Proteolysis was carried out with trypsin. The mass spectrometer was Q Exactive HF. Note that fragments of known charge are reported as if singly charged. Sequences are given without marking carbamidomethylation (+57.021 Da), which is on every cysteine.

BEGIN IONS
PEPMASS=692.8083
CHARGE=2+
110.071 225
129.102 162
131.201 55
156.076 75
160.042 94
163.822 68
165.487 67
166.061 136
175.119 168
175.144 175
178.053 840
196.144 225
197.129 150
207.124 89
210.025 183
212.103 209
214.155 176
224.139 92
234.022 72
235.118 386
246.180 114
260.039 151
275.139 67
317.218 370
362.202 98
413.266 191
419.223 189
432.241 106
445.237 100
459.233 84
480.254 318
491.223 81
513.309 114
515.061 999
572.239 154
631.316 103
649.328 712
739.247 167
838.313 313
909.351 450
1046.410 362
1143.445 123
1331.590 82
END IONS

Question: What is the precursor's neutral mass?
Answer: It is 1383.602 Da, since (m/z − 1.00728) × 2 gives that value.

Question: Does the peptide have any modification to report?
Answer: No, nothing to report.

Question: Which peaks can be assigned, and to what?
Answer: 909.351 y(7), 1046.410 y(8), 838.313 y(6), 110.071 imm H, 214.155 a(2), 175.119 y(1), 739.247 y(5), 572.239 y(9)++, 224.139 b(2)-H2O, 459.233 b(4)-NH3

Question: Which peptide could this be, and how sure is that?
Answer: QLPHAVCCEDR
Confidence: near certain, 99%

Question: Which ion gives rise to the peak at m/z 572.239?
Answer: Identity of m/z 572.239: y(9)++ - the last 9 residues (PHAVCCEDR), charge 2+.

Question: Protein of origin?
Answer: Progranulin (Grn, P28798), residues 466 to 476.